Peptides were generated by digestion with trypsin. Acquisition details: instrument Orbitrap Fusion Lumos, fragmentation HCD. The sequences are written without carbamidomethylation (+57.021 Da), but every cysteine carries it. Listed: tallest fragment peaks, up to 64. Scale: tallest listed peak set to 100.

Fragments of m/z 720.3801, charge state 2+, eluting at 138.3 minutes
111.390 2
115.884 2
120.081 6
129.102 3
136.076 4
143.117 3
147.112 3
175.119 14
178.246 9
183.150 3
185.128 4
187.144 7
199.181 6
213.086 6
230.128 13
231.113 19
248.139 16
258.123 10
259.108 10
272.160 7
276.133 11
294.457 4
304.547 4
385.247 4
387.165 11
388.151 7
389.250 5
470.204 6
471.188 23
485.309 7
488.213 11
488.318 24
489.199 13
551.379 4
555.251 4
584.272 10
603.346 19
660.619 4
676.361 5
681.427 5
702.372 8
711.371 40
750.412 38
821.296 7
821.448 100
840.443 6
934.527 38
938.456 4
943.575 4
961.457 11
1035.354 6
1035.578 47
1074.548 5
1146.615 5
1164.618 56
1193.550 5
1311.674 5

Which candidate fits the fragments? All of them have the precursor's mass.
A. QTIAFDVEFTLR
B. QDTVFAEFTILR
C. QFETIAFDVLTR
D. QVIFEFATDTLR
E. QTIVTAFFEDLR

C.

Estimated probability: 99%
Peak identities: y1 (175.119); y3 (389.250); y4 (488.318); y5 (603.346); y6 (750.412); y7 (821.448); y8 (934.527); y9 (1035.578); y10 (1164.618); y11 (1311.674); b2 (276.133); y10-H2O (1146.615); b2-H2O (258.123); b2-NH3 (259.108); b3-H2O (387.165); b3-NH3 (388.151); b4-H2O (488.213); b4-NH3 (489.199); a2 (248.139); precursor-H2O++ (711.371); internal IA (185.128); F immonium (120.081)